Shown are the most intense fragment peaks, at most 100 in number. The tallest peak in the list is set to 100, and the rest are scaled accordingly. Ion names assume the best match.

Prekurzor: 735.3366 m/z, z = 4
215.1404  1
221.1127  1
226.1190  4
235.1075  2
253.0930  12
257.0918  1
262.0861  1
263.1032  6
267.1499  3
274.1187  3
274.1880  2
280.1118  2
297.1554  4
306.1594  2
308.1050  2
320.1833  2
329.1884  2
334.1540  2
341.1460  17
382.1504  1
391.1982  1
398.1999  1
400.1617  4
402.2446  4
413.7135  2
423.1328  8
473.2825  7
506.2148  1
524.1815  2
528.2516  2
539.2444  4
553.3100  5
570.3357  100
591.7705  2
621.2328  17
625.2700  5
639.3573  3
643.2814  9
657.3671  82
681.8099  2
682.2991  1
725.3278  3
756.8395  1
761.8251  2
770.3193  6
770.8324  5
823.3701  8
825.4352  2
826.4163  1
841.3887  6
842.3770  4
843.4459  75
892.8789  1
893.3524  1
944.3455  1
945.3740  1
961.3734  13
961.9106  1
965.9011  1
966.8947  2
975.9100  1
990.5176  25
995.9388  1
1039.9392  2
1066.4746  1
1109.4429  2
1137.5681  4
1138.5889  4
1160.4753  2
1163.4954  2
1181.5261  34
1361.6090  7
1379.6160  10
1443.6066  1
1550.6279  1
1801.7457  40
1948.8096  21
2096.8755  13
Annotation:
274.1880 → y2+ +VR
402.2446 → y3+ +Q
473.2825 → y4+ +A
570.3357 → y5+ +P
657.3671 → y6+ +S
329.1884 → y6++
843.4459 → y7+ +W
990.5176 → y8+ +F
1137.5681 → y9+ +F
253.0930 → b2+ +HD
400.1617 → b3+ +F
528.2516 → b4+ +K
643.2814 → b5+ +D
841.3887 → b7+ +PT
1066.4746 → b9+ +PQ
1181.5261 → b10+ +D
1379.6160 → b12+ +PT
770.3193 → b13++ +C[Carbamidomethyl]
1801.7457 → b15+ +FD
1948.8096 → b16+ +F
553.3100 → y5-NH3+
639.3573 → y6-H2O+
320.1833 → y6-H2O++
825.4352 → y7-H2O+
826.4163 → y7-NH3+
413.7135 → y7-NH3++
382.1504 → b3-H2O+
625.2700 → b5-H2O+
823.3701 → b7-H2O+
1163.4954 → b10-H2O+
1361.6090 → b12-H2O+
681.8099 → b12-NH3++
761.8251 → b13-NH3++
892.8789 → b15-NH3++
965.9011 → b16-H2O++
1039.9392 → b17-NH3++
226.1190 → int PQ
235.1075 → int DF-CO
262.0861 → int TC[Carbamidomethyl]
263.1032 → int DF
274.1187 → int WS
280.1118 → int C[Carbamidomethyl]F-CO
297.1554 → int PAQ
306.1594 → int FW-CO
308.1050 → int C[Carbamidomethyl]F
334.1540 → int FW
341.1460 → int PQD
391.1982 → int DFK
423.1328 → int C[Carbamidomethyl]FD
524.1815 → int TC[Carbamidomethyl]FD
539.2444 → int PTPQD
621.2328 → int PTC[Carbamidomethyl]FD
Peptide call: HDFKDPTPQDPTC[Carbamidomethyl]FDFFWSPAQVR - near certain
Modifications: carbamidomethylation on C13
Formula: C135H184N34O39S
Calculated monoisotopic mass: 2937.3181 Da
Precursor mass error: -0.3 ppm
Share of listed intensity explained: 89%
Protein's organism: Sordaria macrospora
Measured neutral mass: 2937.317 Da
Order taken from the database: H1-D2, P6-T7, P8-Q9, P11-T12, F14-D15, V23-R24

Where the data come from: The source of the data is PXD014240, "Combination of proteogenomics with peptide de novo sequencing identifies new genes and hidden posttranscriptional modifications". In terms of species, the sample is from Sordaria macrospora. Conditions of this sample: strain: R19027 (wild type); genotype: wild type; genome: PRJNA391581; material: mycelium; time: 7 days; medium: BMM liquid medium; method: trypsin digestion, pH 8. Digestion was done with trypsin.